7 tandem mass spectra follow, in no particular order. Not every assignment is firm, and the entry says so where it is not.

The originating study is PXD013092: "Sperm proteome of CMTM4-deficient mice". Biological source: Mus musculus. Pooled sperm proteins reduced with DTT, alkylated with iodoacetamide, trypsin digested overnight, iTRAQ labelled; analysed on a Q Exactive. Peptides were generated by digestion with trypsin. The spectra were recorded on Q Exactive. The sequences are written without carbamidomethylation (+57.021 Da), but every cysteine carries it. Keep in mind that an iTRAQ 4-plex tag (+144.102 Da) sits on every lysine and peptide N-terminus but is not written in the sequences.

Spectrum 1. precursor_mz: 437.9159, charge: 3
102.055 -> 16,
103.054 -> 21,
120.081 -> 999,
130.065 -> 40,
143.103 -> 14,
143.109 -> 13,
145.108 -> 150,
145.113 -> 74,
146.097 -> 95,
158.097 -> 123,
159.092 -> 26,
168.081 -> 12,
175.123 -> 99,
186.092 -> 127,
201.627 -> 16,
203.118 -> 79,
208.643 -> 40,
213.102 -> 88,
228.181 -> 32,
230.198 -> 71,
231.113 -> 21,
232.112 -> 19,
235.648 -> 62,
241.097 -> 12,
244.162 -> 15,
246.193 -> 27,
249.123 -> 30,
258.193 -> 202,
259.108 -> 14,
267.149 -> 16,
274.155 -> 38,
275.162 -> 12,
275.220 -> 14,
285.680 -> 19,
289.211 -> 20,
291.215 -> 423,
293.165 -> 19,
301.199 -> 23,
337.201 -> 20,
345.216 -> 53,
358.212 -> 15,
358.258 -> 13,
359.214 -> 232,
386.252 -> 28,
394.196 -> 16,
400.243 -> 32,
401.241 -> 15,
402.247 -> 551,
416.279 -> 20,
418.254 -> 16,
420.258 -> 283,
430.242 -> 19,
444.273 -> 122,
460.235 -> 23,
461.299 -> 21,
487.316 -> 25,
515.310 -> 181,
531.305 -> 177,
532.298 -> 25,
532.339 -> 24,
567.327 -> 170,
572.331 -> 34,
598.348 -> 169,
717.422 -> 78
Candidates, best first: no confident match

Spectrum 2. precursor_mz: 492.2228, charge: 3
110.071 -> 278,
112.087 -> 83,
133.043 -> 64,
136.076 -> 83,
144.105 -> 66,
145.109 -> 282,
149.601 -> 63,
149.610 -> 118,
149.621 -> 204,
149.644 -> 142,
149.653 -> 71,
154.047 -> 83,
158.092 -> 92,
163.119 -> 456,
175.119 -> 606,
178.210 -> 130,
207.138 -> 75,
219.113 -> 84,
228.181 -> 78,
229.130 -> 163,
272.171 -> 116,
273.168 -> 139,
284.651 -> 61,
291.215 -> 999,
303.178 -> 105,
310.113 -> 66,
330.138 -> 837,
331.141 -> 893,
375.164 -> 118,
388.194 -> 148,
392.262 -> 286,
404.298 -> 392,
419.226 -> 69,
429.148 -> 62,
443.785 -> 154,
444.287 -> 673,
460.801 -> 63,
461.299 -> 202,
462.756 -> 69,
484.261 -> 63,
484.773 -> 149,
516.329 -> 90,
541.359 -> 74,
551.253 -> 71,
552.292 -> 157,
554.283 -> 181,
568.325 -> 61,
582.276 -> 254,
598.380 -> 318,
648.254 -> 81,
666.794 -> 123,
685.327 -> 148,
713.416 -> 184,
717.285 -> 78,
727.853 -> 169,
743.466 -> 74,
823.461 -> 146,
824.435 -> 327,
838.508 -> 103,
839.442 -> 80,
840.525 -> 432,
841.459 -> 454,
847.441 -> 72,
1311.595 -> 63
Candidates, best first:
#1 DN[Deamidated]SEGSSTCTK | fair
Identified fragments:
- imm. C(cam), 133.043
- cleaved tag, 145.109
- y1, 291.215
- b2, 375.164
- y2, 392.262
- y3, 552.292
- b5, 648.254
- b6-18, 717.285

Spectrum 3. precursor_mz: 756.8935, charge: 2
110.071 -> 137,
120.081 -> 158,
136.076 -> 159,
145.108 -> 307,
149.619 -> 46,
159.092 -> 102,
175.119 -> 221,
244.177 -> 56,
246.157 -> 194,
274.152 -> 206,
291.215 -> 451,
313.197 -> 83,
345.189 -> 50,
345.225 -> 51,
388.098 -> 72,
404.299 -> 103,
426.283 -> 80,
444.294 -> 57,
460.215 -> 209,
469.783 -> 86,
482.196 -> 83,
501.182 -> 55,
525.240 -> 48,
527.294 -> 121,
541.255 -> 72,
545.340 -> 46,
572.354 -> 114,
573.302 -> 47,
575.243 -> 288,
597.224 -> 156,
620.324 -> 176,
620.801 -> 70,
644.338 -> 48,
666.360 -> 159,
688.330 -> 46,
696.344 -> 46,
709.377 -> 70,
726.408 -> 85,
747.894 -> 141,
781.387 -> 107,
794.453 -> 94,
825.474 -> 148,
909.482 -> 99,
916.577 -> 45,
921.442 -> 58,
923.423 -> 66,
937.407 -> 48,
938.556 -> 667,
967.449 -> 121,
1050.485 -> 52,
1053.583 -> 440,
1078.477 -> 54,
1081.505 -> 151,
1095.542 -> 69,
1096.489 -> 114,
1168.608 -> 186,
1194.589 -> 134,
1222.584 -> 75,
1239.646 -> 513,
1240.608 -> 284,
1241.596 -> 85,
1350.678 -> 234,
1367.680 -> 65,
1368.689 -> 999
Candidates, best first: not identified

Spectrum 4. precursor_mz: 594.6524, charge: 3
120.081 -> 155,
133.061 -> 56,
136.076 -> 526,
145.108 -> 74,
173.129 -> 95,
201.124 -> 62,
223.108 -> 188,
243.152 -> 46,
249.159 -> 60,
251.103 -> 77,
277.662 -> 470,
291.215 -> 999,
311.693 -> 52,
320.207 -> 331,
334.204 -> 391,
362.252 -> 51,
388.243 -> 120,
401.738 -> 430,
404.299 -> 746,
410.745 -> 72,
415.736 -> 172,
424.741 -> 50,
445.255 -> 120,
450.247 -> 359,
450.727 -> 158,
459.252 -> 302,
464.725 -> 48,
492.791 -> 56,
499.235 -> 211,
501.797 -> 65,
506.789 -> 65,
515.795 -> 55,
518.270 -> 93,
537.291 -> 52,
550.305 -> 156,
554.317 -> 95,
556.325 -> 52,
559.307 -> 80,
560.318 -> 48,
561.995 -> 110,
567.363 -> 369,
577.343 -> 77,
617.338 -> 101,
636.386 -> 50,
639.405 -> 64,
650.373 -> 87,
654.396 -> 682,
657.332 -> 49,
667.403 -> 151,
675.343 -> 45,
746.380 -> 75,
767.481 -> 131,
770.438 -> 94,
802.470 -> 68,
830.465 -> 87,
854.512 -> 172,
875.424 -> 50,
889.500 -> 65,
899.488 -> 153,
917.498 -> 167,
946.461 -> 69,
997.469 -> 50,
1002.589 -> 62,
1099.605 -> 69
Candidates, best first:
#1 SRPS[Phospho]LYSLSYIK | firm
Identified fragments:
- imm. Y, 136.076
- cleaved tag, 145.108
- int(SL-28), 173.129
- int(SL), 201.124
- int(YS-28), 223.108
- b3^2, 243.152
- int(YS), 251.103
- b4-98^2, 277.662
- y1, 291.215
- b5-98^2, 334.204
- b2, 388.243
- y2, 404.299
- b6-98^2, 415.736
- b7-98^2, 459.252
- b6^2, 464.725
- b7-18^2, 499.235
- b8-98^2, 515.795
- b4-98, 554.317
- b9-98^2, 559.307
- parent-98^3, 561.995
- y3, 567.363
- y4-18, 636.386
- y4, 654.396
- b5-98, 667.403
- b11^2, 746.380
- y5, 767.481
- b6-98, 830.465
- y6, 854.512
- b7-98, 917.498
- b7-18, 997.469

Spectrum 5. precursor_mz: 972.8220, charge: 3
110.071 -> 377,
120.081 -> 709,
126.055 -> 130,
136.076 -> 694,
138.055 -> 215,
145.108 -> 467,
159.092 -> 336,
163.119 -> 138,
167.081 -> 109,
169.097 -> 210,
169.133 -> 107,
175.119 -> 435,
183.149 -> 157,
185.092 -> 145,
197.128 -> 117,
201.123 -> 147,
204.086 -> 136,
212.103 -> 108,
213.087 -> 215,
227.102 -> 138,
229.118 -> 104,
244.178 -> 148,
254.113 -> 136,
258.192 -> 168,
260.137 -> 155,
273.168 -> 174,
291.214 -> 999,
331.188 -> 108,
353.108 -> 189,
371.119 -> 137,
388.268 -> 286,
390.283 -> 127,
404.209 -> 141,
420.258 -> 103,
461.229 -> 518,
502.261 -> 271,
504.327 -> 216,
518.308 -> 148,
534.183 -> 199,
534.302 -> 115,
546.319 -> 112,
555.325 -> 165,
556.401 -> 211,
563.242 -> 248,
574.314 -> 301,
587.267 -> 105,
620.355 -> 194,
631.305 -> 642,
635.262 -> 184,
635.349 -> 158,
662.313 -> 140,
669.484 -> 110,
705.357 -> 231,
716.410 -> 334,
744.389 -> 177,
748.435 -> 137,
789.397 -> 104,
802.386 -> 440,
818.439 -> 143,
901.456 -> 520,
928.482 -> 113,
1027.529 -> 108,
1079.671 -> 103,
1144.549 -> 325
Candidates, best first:
#1 WVEENVPSSVTDVALPALLDSDEER picked at isotope +2 | fair
Identified fragments:
- cleaved tag, 145.108
- imm. W, 159.092
- y1, 175.119
- b1, 331.188
- y5, 635.262
- b5, 802.386
- b6, 901.456
- y10, 1144.549

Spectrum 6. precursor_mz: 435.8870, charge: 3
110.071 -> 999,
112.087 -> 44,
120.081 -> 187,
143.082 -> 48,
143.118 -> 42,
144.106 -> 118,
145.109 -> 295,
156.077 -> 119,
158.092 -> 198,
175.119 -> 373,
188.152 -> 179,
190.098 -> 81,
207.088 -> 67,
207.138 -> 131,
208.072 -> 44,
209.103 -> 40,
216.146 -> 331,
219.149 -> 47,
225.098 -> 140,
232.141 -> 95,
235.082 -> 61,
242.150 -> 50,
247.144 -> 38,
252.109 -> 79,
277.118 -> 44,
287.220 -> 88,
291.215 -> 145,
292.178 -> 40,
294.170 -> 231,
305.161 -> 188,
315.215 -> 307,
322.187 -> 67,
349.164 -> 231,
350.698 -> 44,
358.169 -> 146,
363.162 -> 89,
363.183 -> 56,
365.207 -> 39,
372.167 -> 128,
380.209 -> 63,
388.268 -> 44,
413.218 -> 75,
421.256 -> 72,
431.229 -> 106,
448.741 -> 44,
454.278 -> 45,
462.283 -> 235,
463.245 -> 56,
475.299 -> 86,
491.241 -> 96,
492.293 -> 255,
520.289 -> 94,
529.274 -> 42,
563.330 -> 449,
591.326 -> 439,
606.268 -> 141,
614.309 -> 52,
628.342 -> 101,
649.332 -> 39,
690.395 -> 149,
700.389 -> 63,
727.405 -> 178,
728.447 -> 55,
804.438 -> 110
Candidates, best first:
#1 SMQN[Deamidated]HAAVFR | firm
Identified fragments:
- imm. H, 110.071
- imm. R-17, 112.087
- imm. F, 120.081
- int(AA), 143.082
- cleaved tag, 145.109
- y1-17, 158.092
- y1, 175.119
- int(HA), 209.103
- int(VF-28), 219.149
- b1, 232.141
- int(AAV), 242.150
- int(VF), 247.144
- y2-17, 305.161
- y2, 322.187
- y6^2, 350.698
- b5-18^2, 363.162
- b2, 363.183
- b5^2, 372.167
- y3, 421.256
- a3, 463.245
- b3, 491.241
- y4, 492.293
- y5, 563.330
- b4, 606.268
- y6, 700.389

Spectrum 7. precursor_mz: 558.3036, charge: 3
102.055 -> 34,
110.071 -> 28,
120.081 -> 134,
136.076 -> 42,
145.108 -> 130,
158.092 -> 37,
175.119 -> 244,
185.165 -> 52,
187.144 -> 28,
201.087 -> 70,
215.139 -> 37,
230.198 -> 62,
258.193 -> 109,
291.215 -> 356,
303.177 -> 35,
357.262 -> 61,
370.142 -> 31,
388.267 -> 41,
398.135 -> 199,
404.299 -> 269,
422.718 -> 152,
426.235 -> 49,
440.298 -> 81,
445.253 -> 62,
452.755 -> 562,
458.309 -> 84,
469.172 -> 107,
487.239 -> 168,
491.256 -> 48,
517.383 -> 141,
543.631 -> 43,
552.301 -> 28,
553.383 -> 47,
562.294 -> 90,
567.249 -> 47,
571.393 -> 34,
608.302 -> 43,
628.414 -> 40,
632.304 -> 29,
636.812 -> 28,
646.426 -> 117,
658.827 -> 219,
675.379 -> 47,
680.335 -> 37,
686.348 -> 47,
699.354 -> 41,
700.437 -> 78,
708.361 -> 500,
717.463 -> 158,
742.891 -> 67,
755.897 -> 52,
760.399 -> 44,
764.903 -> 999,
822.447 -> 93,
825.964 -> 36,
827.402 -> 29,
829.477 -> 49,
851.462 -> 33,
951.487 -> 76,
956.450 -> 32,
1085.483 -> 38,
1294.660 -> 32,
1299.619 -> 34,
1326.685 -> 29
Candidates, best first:
#1 LVTLEEFLASTQR plus a sodium ion in place of a proton (+21.982 Da), site not determined | good
Identified fragments:
- imm. E, 102.055
- imm. F, 120.081
- cleaved tag, 145.108
- y1-17, 158.092
- y1, 175.119
- a1, 230.198
- b1, 258.193
- y2, 303.177
- b2, 357.262
- b3-18, 440.298
- b3, 458.309
- y8^2, 487.239
- y4, 491.256
- parent-18^3, 552.301
- b4-18, 553.383
- y5, 562.294
- b4, 571.393
- y10^2, 608.302
- y11^2, 658.827
- y6, 675.379
- y12-18^2, 699.354
- b5, 700.437
- y12^2, 708.361
- y7, 822.447
- b6, 851.462
- y8-17, 956.450
- y9-17, 1085.483
- y11-17, 1299.619